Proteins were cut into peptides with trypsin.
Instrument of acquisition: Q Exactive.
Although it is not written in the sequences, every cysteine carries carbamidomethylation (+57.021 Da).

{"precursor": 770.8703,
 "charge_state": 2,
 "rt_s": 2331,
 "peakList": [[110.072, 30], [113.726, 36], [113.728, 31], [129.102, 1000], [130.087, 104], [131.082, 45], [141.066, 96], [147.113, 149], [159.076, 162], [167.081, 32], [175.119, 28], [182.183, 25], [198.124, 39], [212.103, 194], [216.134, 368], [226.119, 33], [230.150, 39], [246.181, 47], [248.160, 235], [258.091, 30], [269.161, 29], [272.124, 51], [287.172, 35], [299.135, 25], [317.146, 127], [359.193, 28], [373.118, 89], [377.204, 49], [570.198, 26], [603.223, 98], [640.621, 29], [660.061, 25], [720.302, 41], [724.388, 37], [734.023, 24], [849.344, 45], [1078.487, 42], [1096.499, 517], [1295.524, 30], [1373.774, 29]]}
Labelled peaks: y1-H2O (129.10), y9 (1096.50), internal-SK (216.13), y2 (248.16), b3-H2O (212.10), b2 (159.08), y1 (147.11), b4 (317.15), y1-NH3 (130.09), b2-H2O (141.07), internal-PCD (373.12), y3 (377.20), a2 (131.08), y9-H2O (1078.49), internal-PCDFTV (720.30), y2-H2O (230.15), internal-SK-H2O (198.12), y6 (724.39), internal-ASK (287.17), internal-PC (258.09), internal-ASK-H2O (269.16), y3-H2O (359.19), b4-H2O (299.14)
Best match: GTASKPCDFTVETK
Confidence: high, 99%
Other contenders: none
Molecular formula: C65H105N17O24S | Theoretical neutral mass: 1539.7239 Da | Bonds covered: 7 of 13 | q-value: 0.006 | Precursor neutral mass: 1539.726 Da | Residues the ladder does not order: G1-T2, A3-S4, P6-D8, F9-V11